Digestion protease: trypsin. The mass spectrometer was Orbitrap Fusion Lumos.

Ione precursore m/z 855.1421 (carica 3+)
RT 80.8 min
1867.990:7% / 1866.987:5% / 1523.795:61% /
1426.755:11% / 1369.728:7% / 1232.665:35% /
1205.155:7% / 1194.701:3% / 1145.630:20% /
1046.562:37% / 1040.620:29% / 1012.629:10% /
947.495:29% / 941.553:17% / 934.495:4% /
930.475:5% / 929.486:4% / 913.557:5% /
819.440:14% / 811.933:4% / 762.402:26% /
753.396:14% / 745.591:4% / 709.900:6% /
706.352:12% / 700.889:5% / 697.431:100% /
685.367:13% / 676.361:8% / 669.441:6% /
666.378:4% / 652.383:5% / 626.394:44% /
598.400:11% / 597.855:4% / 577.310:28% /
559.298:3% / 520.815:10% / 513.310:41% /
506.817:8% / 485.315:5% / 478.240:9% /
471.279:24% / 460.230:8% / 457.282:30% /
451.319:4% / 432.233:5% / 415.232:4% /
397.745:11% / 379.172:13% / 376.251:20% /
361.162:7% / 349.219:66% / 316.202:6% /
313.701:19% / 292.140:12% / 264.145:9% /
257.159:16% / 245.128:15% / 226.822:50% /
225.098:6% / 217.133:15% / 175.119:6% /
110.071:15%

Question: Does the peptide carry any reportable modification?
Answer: Yes, the peptide carries a TMTpro tag on the N-terminus.

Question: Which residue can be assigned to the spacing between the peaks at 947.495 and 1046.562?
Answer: The observed gap, 99.067, agrees with the residue mass of valine (V), 99.068.

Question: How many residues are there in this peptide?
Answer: It contains 21 residues.

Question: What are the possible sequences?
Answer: (+304.21)-AHLAPFVPGHSVVQIEGMLTR
Match confidence: almost certain, 99%

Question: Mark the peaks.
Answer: 175.119 y1 +R, 577.310 y5, 706.352 y6 +E, 819.440 y7 +I, 947.495 y8 +Q, 1046.562 y9 +V, 1145.630 y10 +V, 1232.665 y11 +S, 1369.728 y12 +H, 685.367 y12++, 1426.755 y13 +G, 1523.795 y14 +P, 762.402 y14++, 811.933 y15++ +V, 1866.987 y17 +PF, 376.251 b1 +(+304.21)-A, 513.310 b2 +H, 257.159 b2++, 626.394 b3 +L, 313.701 b3++, 697.431 b4 +A, 349.219 b4++, 397.745 b5++ +P, 941.553 b6 +F, 471.279 b6++, 1040.620 b7 +V, 520.815 b7++, 1194.701 b9 +PG, 597.855 b9++, 666.378 b10++ +H, 709.900 b11++ +S, 559.298 y5-H2O, 929.486 y8-H2O, 930.475 y8-NH3, 676.361 y12-H2O++, 753.396 y14-H2O++, 700.889 b11-H2O++, 485.315 a2, 598.400 a3, 913.557 a6, 1012.629 a7, 217.133 int(PF-CO), 225.098 int(HS), 245.128 int(PF), 292.140 int(PGH), 379.172 int(PGHS), 415.232 int(APFV), 478.240 int(PGHSV), 110.071 H immonium, 1867.990 y17 13C

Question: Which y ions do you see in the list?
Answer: y1, y5, y6, y7, y8, y9, y10, y11, y12, y13, y14, y15 and y17.

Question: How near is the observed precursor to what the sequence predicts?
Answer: With a calculated m/z of 855.1428, the error comes to -0.8 ppm.

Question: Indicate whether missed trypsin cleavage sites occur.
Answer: None were missed.

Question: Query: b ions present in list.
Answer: b1, b2, b3, b4, b5, b6, b7, b9, b10 and b11.